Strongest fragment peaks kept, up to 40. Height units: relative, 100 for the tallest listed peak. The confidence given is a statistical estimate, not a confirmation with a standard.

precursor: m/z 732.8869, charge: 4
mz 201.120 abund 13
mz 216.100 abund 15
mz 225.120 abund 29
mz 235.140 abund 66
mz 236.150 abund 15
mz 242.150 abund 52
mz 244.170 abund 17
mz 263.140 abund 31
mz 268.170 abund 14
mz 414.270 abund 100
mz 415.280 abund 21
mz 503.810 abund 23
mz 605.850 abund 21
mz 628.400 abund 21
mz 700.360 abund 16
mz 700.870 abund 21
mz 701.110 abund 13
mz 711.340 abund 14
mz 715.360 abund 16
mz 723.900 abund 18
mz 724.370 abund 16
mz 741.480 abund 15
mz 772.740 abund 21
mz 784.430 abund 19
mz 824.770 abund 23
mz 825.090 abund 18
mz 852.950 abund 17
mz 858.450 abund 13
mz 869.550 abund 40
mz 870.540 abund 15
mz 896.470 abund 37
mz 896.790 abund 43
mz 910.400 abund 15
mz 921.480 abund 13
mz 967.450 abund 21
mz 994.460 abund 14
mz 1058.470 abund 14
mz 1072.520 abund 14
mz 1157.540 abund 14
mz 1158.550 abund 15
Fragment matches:
- 414.270: y4
- 628.400: y6
- 741.480: y7
- 869.550: y9
- 503.810: y10^2
- 605.850: y12^2
- 784.430: y15^2
- 852.950: y16^2
- 921.480: y17^2
- 772.740: y21^3
- 824.770: y23^3
- 858.450: y24^3
- 896.470: y25^3
- 242.150: b2
- 225.120: b2-NH3
- 216.100: internal NT
Suggested sequence: LQNTGVHVTHHHIEDGFHGALTLPGLK (99%)
Modified residues: none
Elemental formula: C131H202N40O37
Monoisotopic mass: 2927.5155 Da
Intensity explained: 49%
Bond coverage: 13 of 26
Species: Rattus norvegicus
Precursor neutral mass: 2927.518 Da
Stretches of unproven order: L1-Q2, G5-V6, H7-H10, I13-D15, G16-F17, G19-A20, T22-L23, P24-K27

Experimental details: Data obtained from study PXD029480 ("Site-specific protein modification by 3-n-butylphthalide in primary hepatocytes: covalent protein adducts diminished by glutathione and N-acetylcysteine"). The sample under study is from Rattus norvegicus. The study compares the hepatotoxicity of 3-n-butylphthalide and its major metabolites in primary human and rat hepatocytes, and maps covalent protein adducts formed by the reactive metabolite 3-OH-NBP. It also tests whether glutathione or N-acetylcysteine reduces these adducts. The single deposited run appears to be a control sample from rat hepatocytes. Digested with trypsin. Acquisition was done on Q Exactive HF-X.